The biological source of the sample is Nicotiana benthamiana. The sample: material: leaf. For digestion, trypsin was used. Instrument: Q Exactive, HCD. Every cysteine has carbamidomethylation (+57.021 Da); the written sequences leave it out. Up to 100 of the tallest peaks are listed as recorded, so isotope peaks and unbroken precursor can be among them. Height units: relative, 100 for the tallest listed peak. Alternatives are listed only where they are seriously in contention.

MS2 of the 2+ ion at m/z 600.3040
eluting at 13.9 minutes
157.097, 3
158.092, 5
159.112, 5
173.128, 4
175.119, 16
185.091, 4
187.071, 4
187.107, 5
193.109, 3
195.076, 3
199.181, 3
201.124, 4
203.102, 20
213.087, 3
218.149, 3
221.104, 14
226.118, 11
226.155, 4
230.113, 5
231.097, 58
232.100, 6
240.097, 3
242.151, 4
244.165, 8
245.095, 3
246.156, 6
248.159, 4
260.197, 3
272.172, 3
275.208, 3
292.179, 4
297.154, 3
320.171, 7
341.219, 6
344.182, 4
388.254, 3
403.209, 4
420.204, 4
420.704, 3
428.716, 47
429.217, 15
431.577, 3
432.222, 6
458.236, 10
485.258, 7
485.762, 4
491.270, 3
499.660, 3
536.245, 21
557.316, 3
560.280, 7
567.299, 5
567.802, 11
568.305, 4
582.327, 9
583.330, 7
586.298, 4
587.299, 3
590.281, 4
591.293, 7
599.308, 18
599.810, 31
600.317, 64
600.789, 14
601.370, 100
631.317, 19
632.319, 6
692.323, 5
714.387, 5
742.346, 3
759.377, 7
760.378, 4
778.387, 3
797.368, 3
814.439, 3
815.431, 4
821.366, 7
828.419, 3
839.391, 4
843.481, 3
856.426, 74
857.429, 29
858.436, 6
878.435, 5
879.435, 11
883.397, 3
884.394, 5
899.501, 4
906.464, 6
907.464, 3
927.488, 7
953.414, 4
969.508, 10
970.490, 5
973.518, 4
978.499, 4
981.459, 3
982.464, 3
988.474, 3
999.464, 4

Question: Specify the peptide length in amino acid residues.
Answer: A total of 11 residues.

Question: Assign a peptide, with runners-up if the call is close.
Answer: TELPQAQGEAR, probability 0.99

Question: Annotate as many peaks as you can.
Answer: y8 at 856.426, b2 at 231.097, y8 2+ at 428.716, y8 isotope at 857.429, a2 at 203.102, y6 at 631.317, y1 at 175.119, y8 2+ isotope at 429.217, int. PQ at 226.118, y9 at 969.508, y7 at 759.377, y9 2+ at 485.258, parent-H2O 2+ at 591.293, y5 at 560.280, y6 isotope at 632.319, y2 at 246.156, b2 isotope at 232.100, y4 at 432.222, y8 2nd isotope at 858.436, y1-NH3 at 158.092, y7 isotope at 760.378, y9 2+ isotope at 485.762, b3 at 344.182, int. GE at 187.071, y8-NH3 2+ at 420.204, y8-NH3 2+ isotope at 420.704, int. PQA at 297.154, y7-NH3 at 742.346, b2-H2O at 213.087

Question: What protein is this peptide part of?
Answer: Protein FLX-like 2 (LOC104228826, A0A1U7WZN3, Nicotiana sylvestris), residues 140 to 150; it is shared, with other genes numbering 1.

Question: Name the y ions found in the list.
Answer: y1, y2, y4, y5, y6, y7, y8 and y9.